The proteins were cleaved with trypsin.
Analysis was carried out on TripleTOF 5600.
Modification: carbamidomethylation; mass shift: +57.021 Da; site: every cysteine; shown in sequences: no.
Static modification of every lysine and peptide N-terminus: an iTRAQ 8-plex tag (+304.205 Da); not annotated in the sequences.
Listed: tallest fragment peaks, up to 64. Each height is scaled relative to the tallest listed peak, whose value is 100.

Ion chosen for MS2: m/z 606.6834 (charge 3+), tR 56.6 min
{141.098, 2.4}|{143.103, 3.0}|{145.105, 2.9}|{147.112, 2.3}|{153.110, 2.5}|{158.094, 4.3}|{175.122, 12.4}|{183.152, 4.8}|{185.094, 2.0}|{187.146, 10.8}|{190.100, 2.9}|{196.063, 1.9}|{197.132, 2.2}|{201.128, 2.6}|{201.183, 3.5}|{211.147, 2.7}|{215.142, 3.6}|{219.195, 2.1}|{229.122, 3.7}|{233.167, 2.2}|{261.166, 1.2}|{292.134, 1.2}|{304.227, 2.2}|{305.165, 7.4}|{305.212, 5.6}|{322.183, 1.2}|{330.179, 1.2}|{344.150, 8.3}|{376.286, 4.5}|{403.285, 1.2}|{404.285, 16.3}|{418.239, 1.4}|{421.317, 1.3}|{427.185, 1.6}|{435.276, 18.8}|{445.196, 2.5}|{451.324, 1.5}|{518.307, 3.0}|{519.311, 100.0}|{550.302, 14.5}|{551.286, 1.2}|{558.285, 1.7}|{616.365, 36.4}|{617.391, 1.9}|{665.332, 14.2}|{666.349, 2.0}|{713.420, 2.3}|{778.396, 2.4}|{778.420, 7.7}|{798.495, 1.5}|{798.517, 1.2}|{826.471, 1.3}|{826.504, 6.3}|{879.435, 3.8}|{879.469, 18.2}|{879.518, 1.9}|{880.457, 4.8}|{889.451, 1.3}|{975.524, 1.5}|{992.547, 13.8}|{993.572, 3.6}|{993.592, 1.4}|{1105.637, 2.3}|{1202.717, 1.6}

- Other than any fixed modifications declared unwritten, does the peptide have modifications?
  No, none to report.

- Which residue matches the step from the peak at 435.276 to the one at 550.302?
  The distance between the peaks is 115.026, which fits the residue mass of aspartate (D), 115.027.

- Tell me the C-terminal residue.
  Arginine (R)

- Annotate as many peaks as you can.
  519.31 -> b_2, 616.37 -> b_3, 435.28 -> y_3, 879.47 -> y_7, 404.29 -> b_1, 550.30 -> y_4, 665.33 -> y_5, 992.55 -> y_8, 175.12 -> y_1, 187.15 -> internal LT-CO, 344.15 -> internal LDD, 778.42 -> y_6, 305.17 -> y_2-NH3, 826.50 -> b_5, 183.15 -> internal PI-CO, 376.29 -> a_1, 158.09 -> y_1-NH3, 229.12 -> internal LD, 215.14 -> internal LT, 211.15 -> internal PI, 201.13 -> internal LD-CO, 445.20 -> internal TLDD, 713.42 -> b_4, 1105.64 -> y_9, 197.13 -> internal LT-H2O, 975.52 -> y_8-NH3

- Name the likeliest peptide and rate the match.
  {"VDPPILTLDDLFR": "firm, 99%"}

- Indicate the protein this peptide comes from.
  SAP domain-containing protein (Ahy_A10g050154, A0A445B8P8), residues 688 to 700; it is shared, with other genes numbering 1.

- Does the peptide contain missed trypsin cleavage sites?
  Count: 0.

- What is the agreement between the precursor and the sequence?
  The calculated m/z equals 606.6820; accordingly, the error equals +2.3 ppm.

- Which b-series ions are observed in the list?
  b1, b2, b3, b4 and b5.